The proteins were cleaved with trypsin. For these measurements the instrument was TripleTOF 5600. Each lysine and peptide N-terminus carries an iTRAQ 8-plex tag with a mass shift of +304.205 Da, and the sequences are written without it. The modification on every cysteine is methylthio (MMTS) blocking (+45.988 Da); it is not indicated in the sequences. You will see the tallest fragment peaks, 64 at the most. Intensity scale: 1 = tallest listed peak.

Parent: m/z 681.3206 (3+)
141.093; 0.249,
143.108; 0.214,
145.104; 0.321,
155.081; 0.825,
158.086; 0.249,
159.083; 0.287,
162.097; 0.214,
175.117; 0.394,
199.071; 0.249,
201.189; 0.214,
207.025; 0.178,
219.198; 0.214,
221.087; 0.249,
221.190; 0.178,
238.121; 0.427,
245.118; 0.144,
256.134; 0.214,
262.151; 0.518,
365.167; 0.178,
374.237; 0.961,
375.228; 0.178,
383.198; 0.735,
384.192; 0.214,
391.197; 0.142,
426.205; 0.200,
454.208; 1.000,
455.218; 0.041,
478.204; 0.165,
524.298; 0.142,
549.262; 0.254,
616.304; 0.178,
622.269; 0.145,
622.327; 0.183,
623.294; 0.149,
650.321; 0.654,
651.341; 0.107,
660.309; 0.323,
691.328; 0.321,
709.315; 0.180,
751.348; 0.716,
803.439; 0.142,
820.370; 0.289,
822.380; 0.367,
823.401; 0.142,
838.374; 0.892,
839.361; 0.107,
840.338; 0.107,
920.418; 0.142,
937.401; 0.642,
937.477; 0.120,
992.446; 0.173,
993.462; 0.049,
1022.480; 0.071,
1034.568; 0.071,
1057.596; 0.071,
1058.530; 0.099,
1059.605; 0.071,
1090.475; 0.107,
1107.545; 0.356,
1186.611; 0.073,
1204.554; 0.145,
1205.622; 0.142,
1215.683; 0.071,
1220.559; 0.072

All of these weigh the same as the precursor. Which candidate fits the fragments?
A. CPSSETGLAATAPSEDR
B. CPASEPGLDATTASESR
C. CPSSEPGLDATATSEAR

It is B, CPASEPGLDATTASESR. Ion matches (b and y): 2 for A, 12 for B and 2 for C.

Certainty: 0.99
Assignments:
175.117	y1
262.151	y2
391.197	y3
454.208	b1
549.262	y5
650.321	y6
691.328	b4-H2O
751.348	y7
820.370	b5-H2O
822.380	y8
838.374	b5
992.446	b7
1107.545	y11
1220.559	b9